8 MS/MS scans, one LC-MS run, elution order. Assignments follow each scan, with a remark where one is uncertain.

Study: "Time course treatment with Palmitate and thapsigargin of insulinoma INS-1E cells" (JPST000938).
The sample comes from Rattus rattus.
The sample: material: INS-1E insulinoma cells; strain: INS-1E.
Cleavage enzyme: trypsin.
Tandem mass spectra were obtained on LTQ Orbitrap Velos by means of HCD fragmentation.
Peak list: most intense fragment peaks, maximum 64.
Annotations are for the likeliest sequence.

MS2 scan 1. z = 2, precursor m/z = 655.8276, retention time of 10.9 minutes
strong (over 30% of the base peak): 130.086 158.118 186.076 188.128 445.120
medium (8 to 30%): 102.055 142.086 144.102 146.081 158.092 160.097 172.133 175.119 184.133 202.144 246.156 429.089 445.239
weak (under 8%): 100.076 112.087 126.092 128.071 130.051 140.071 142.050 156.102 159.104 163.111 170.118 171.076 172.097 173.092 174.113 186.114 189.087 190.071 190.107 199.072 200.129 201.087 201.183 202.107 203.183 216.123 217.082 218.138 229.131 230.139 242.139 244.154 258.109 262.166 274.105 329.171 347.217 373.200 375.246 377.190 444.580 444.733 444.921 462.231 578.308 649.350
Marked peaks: 102.06 -> E immonium | 112.09 -> R-NH3 immonium | 158.09 -> y1-NH3 | 175.12 -> y1 | 229.13 -> y2-NH3 | 246.16 -> y2 | 462.23 -> y4 | 578.31 -> b3 | 649.35 -> b4
Ranking:
  [+304.2054]-SGEAAESEAR 90%
Mass error: -0.8 ppm
Backbone bonds with an ion: 5 of 9
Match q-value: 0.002
Order not shown by the fragments: S1-E3, A5-E6, S7-E8

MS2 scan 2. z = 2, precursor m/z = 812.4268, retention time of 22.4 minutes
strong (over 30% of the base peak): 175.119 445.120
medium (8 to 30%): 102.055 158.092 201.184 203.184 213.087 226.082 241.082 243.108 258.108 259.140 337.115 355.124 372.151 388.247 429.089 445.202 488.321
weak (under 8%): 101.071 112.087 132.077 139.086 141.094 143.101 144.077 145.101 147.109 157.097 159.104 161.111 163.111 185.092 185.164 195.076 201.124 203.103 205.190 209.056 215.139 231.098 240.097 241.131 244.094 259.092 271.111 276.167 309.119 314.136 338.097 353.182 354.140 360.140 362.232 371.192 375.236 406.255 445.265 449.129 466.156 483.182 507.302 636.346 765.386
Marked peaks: 101.07 -> Q immonium | 102.06 -> E immonium | 112.09 -> R-NH3 immonium | 158.09 -> y1-NH3 | 175.12 -> y1 | 259.14 -> y2-NH3 | 276.17 -> y2 | 375.24 -> y3 | 406.26 -> b1 | 488.32 -> y4 | 507.30 -> b2 | 636.35 -> b3 | 765.39 -> b4
Ranking:
  [+304.2054]-TTEENQELVTR 99%
Mass error: -1.7 ppm
Backbone bonds with an ion: 8 of 10
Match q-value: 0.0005
Order not shown by the fragments: N5-E7

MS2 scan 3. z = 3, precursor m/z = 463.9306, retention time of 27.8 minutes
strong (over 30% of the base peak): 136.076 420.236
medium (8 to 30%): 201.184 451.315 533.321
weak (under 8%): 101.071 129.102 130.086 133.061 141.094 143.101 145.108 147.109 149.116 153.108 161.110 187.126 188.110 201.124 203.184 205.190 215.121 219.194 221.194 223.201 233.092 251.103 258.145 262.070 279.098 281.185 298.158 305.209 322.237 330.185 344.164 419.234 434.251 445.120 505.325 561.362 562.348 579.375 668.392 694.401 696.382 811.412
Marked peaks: 136.08 -> Y immonium | 305.21 -> whole tag | 419.23 -> int. RYV | 451.32 -> y1
Ranking:
  [+42.0106]-ARYVYFPK[+304.2054] 60%

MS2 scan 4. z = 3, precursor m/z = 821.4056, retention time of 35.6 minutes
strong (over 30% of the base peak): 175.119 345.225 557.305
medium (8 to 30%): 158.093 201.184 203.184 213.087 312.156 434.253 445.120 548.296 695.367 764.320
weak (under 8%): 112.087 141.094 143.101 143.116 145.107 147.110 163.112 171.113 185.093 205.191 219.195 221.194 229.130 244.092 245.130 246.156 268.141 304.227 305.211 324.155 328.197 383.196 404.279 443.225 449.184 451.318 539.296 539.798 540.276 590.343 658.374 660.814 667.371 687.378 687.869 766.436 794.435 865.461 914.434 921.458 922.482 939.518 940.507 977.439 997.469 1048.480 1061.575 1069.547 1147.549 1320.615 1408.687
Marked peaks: 112.09 -> R-NH3 immonium | 143.12 -> int. VA-CO | 158.09 -> y1-NH3 | 171.11 -> int. VA | 175.12 -> y1 | 185.09 -> int. DP-CO | 213.09 -> int. DP | 229.13 -> y2-NH3 | 246.16 -> y2 | 305.21 -> whole tag | 312.16 -> int. PDV | 324.16 -> int. PPE | 328.20 -> y3-NH3 | 345.23 -> y3 | 383.20 -> int. PDVA | 434.25 -> b1 | 443.23 -> y4-NH3 | 539.30 -> y5-H2O | 539.80 -> b7²⁺ | 540.28 -> y5-NH3 | 548.30 -> b2 | 557.31 -> y5 | 667.37 -> a3 | 695.37 -> b3 | 766.44 -> a4 | 794.44 -> b4 | 865.46 -> b5 | 914.43 -> y9 | 922.48 -> b6 | 997.47 -> y10-CH4SO | 1061.58 -> b7-NH3 | 1320.62 -> y13-CH4SO
Ranking:
  [+304.2054]-ENFVAGRPPEM[+15.9949]GQGDPDVAR 99%
Mass error: -0.5 ppm
Backbone bonds with an ion: 12 of 19
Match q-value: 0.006
Order not shown by the fragments: P8-M11, G12-D15, P16-D17

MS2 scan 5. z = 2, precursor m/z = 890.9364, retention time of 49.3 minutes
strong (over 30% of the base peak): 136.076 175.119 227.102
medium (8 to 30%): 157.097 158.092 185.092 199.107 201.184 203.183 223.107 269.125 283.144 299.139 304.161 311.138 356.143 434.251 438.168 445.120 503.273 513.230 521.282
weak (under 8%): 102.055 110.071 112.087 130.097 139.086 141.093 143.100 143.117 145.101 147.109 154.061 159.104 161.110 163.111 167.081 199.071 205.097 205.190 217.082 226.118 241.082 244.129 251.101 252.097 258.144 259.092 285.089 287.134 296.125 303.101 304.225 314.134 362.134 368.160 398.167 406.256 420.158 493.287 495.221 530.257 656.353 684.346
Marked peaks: 102.06 -> E immonium | 112.09 -> R-NH3 immonium | 136.08 -> Y immonium | 158.09 -> y1-NH3 | 175.12 -> y1 | 258.14 -> int. GLS | 287.13 -> y2-NH3 | 296.13 -> int. SPE-H2O | 304.16 -> y2 | 314.13 -> int. SPE | 356.14 -> int. PEE | 368.16 -> int. YFG | 406.26 -> a1 | 434.25 -> b1 | 493.29 -> a2 | 503.27 -> b2-H2O | 513.23 -> y4-NH3 | 521.28 -> b2 | 530.26 -> y4 | 656.35 -> a3 | 684.35 -> b3
Ranking:
  [+304.2054]-ESYYFGLSPEER 99%
Mass error: -2.2 ppm
Backbone bonds with an ion: 6 of 11
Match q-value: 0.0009
Order not shown by the fragments: Y4-S8, P9-E10

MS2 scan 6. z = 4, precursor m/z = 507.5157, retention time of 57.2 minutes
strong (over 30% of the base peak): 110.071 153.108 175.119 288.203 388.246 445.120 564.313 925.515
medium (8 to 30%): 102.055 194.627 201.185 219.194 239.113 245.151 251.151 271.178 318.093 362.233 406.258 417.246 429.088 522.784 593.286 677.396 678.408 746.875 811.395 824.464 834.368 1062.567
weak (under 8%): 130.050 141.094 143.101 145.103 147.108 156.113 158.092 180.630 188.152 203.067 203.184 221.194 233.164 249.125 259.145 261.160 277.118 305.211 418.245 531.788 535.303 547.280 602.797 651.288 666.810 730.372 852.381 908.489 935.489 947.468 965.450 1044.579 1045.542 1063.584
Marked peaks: 102.06 -> E immonium | 110.07 -> H immonium | 158.09 -> y1-NH3 | 175.12 -> y1 | 203.07 -> int. SD | 233.16 -> int. FL-CO | 239.11 -> int. HT | 249.13 -> int. TF | 251.15 -> int. LH | 261.16 -> int. FL | 271.18 -> y2-NH3 | 277.12 -> int. FE | 288.20 -> y2 | 305.21 -> whole tag | 318.09 -> int. SDD | 406.26 -> b1 | 417.25 -> y3 | 418.25 -> y3 iso1 | 522.78 -> y8-H2O²⁺ | 531.79 -> y8²⁺ | 535.30 -> b2 | 547.28 -> y4-NH3 | 564.31 -> y4 | 593.29 -> b8-H2O²⁺ | 677.40 -> y5 | 678.41 -> y5 iso1 | 746.88 -> y12²⁺ | 811.40 -> y13²⁺ | 824.46 -> y6 | 834.37 -> b5-H2O | 852.38 -> b5 | 908.49 -> y7-NH3 | 925.52 -> y7 | 947.47 -> b6-H2O | 1045.54 -> y8-NH3 | 1062.57 -> y8 | 1063.58 -> y8 iso1
Ranking:
  [+304.2054]-TESDDLHTFLFEIR 99%
Mass error: +1.1 ppm
Backbone bonds with an ion: 11 of 13
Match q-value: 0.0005
Order not shown by the fragments: S3-D5

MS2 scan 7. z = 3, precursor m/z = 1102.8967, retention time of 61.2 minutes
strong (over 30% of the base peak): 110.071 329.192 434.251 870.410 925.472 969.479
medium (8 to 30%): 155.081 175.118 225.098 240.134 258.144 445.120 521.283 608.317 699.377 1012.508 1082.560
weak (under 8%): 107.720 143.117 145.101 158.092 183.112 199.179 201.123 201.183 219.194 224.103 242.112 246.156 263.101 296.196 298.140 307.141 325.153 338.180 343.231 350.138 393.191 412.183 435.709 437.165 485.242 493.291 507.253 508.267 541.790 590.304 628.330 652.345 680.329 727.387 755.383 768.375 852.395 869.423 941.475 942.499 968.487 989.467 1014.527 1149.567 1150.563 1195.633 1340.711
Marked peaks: 110.07 -> H immonium | 155.08 -> int. PG | 158.09 -> y1-NH3 | 175.12 -> y1 | 183.11 -> int. LS-H2O | 201.12 -> int. LS | 224.10 -> int. PGS-H2O | 225.10 -> int. HS | 240.13 -> int. LSG-H2O | 242.11 -> int. PGS | 246.16 -> y2 | 258.14 -> int. LSG | 263.10 -> int. FD | 298.14 -> int. PEA | 329.19 -> y3-CH4SO | 338.18 -> int. SLH | 350.14 -> int. SFD | 393.19 -> y3 | 434.25 -> b1 | 437.17 -> int. SSFD | 493.29 -> a2 | 521.28 -> b2 | 590.30 -> b3-H2O | 608.32 -> b3 | 628.33 -> y6-CH4SO | 699.38 -> y7-CH4SO | 727.39 -> a4 | 755.38 -> b4 | 852.40 -> b5-H2O | 870.41 -> b5 | 925.47 -> y9-CH4SO | 941.48 -> a6 | 969.48 -> b6 | 989.47 -> y9 | 1012.51 -> y10-CH4SO | 1082.56 -> b7 | 1149.57 -> y11-CH4SO | 1150.56 -> y11-CH4SO iso1 | 1195.63 -> b8
Ranking:
  [+304.2054]-ESSFDVILSGIVPGSTSLHSPEALADM[+15.9949]AR 90%
Mass error: -2.2 ppm
Backbone bonds with an ion: 12 of 28
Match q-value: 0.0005
Order not shown by the fragments: S9-S20, P21-D26

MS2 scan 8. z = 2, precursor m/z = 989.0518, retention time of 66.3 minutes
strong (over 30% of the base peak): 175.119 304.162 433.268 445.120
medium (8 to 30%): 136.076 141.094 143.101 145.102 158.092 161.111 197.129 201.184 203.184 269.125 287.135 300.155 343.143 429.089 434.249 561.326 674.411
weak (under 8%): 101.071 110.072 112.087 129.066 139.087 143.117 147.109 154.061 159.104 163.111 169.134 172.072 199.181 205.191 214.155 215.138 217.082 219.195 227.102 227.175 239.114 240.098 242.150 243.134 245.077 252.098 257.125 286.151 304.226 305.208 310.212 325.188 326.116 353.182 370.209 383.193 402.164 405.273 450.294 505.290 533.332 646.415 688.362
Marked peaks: 101.07 -> Q immonium | 112.09 -> R-NH3 immonium | 158.09 -> y1-NH3 | 175.12 -> y1 | 286.15 -> y2-H2O | 287.14 -> y2-NH3 | 300.16 -> int. LEG | 304.16 -> y2 | 305.21 -> whole tag | 402.16 -> y3-NH3 | 405.27 -> a1 | 433.27 -> b1 | 533.33 -> a2 | 561.33 -> b2 | 646.42 -> a3 | 674.41 -> b3 | 688.36 -> y6
Ranking:
  [+304.2054]-QQLLLM[+15.9949]LEGLVDER 90%
Mass error: -1.5 ppm
Backbone bonds with an ion: 6 of 13
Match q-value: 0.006
Order not shown by the fragments: L4-E8, G9-D12